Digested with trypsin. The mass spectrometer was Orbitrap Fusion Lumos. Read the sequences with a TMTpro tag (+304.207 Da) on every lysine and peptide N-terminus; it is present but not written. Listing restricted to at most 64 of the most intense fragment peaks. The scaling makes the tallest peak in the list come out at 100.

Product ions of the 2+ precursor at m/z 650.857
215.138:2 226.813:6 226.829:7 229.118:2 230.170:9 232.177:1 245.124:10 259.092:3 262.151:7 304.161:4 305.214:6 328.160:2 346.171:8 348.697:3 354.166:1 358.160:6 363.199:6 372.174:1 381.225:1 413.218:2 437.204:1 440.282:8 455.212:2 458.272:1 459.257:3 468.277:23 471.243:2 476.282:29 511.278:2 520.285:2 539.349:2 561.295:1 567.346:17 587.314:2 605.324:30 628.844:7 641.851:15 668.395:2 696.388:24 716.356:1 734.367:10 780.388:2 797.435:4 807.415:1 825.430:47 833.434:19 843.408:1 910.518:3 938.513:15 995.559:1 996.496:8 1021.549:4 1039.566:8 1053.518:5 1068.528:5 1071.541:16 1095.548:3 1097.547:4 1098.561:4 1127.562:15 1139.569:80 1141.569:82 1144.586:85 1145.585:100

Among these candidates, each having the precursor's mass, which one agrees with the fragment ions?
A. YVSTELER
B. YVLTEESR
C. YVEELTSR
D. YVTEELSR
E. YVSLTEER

Option C, YVEELTSR. For the b and y ions, the match counts are 5 for A, 7 for B, 12 for C, 8 for D and 5 for E.

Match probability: 0.99
Peak assignments:
* 245.124 = y2-NH3
* 262.151 = y2
* 305.214 = tag ion
* 346.171 = y3-NH3
* 354.166 = internal EEL-H2O
* 358.160 = internal VEE
* 363.199 = y3
* 372.174 = internal EEL
* 440.282 = a1
* 458.272 = y4-H2O
* 459.257 = y4-NH3
* 468.277 = b1
* 471.243 = internal VEEL
* 476.282 = y4
* 539.349 = a2
* 567.346 = b2
* 587.314 = y5-H2O
* 605.324 = y5
* 641.851 = precursor-H2O^2+
* 668.395 = a3
* 696.388 = b3
* 716.356 = y6-H2O
* 734.367 = y6
* 797.435 = a4
* 807.415 = b4-H2O
* 825.430 = b4
* 833.434 = y7
* 910.518 = a5
* 938.513 = b5
* 1021.549 = b6-H2O
* 1039.566 = b6